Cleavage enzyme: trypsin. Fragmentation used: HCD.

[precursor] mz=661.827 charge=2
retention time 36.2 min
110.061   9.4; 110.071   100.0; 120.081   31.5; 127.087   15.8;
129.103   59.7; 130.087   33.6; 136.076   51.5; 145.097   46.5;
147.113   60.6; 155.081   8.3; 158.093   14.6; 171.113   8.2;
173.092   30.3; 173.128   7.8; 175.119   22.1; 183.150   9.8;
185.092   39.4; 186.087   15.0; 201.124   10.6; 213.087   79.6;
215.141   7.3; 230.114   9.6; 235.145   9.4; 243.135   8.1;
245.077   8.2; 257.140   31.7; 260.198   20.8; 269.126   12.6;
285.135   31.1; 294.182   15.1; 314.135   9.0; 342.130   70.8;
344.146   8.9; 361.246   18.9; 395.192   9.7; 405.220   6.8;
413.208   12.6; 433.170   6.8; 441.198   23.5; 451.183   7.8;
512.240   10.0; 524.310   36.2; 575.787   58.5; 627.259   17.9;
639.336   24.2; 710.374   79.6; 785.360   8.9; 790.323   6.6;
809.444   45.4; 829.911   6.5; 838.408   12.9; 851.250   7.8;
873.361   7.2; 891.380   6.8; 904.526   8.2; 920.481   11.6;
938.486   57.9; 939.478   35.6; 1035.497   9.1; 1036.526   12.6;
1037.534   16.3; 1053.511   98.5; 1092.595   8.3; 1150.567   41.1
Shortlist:
1) ATPDQ(+0.98)VADYTLK [0.99]
Modifications: deamidation on Q5; Formula: C58H91N13O22; Theoretical neutral mass: 1321.6402 Da; Explained intensity: 67%; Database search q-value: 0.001; Residues the ladder does not order: A1-T2
Peak identities:
110.061   9.4 unknown; 110.071   100.0 unknown; 120.081   31.5 unknown; 127.087   15.8 unknown;
129.103   59.7 y1-18; 130.087   33.6 y1-17; 136.076   51.5 imm Y; 145.097   46.5 a2;
147.113   60.6 y1; 155.081   8.3 b2-18; 158.093   14.6 unknown; 171.113   8.2 int. VA;
173.092   30.3 b2; 173.128   7.8 unknown; 175.119   22.1 unknown; 183.150   9.8 unknown;
185.092   39.4 int. PD-28; 186.087   15.0 unknown; 201.124   10.6 unknown; 213.087   79.6 int. PD;
215.141   7.3 int. TL; 230.114   9.6 unknown; 235.145   9.4 unknown; 243.135   8.1 unknown;
245.077   8.2 int. DQ(+0.98); 257.140   31.7 unknown; 260.198   20.8 y2; 269.126   12.6 unknown;
285.135   31.1 unknown; 294.182   15.1 unknown; 314.135   9.0 int. TPD; 342.130   70.8 int. PDQ(+0.98);
344.146   8.9 int. DQ(+0.98)V; 361.246   18.9 y3; 395.192   9.7 unknown; 405.220   6.8 unknown;
413.208   12.6 unknown; 433.170   6.8 unknown; 441.198   23.5 int. PDQ(+0.98)V; 451.183   7.8 int. ADYT;
512.240   10.0 int. PDQ(+0.98)VA; 524.310   36.2 y4; 575.787   58.5 y10^2+; 627.259   17.9 int. PDQ(+0.98)VAD;
639.336   24.2 y5; 710.374   79.6 y6; 785.360   8.9 unknown; 790.323   6.6 unknown;
809.444   45.4 y7; 829.911   6.5 unknown; 838.408   12.9 unknown; 851.250   7.8 unknown;
873.361   7.2 unknown; 891.380   6.8 unknown; 904.526   8.2 unknown; 920.481   11.6 y8-18;
938.486   57.9 y8; 939.478   35.6 unknown; 1035.497   9.1 y9-18; 1036.526   12.6 unknown;
1037.534   16.3 unknown; 1053.511   98.5 y9; 1092.595   8.3 unknown; 1150.567   41.1 y10